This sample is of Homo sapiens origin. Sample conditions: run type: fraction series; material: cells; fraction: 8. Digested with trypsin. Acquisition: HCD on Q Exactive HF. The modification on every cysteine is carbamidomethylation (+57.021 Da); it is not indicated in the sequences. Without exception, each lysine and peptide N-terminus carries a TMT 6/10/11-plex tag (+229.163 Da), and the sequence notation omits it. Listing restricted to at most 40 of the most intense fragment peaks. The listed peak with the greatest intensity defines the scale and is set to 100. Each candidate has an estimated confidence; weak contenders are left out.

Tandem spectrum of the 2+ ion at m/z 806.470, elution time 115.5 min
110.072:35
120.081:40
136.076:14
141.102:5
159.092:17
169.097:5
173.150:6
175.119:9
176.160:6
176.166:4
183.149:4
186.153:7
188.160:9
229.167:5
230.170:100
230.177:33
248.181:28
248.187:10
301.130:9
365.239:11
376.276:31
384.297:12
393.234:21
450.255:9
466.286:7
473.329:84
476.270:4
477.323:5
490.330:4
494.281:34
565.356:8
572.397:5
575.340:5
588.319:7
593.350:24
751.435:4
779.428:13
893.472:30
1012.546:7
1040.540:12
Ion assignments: 376.276 = y(1)+, 473.329 = y(2)+, 572.397 = y(3)+, 393.234 = b(1)+, 494.281 = b(2)+, 593.350 = b(3)+, 779.428 = b(4)+, 893.472 = b(5)+, 1040.540 = b(6)+, 476.270 = b(2)-H2O+, 575.340 = b(3)-H2O+, 365.239 = a(1)+, 466.286 = a(2)+, 565.356 = a(3)+, 751.435 = a(4)+, 1012.546 = a(6)+, 301.130 = WN internal, 120.081 = F immonium, 136.076 = Y immonium, 159.092 = W immonium, 230.170 = whole tag
Top hit: YTVWNFVPK - 0.99
Formula: C74[13C]8H120N14[15N]2O17 | Calculated mass: 1610.9226 Da | Share of listed intensity explained: 70% | Cleavages seen: 8 of 8 | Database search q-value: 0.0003 | Protein: Phospholipid-transporting ATPase IF (ATP11B, Q9Y2G3) | Protein positions: 49-57 | Taxon: Homo sapiens | Precursor neutral mass: 1610.925 Da | Order taken from the database: none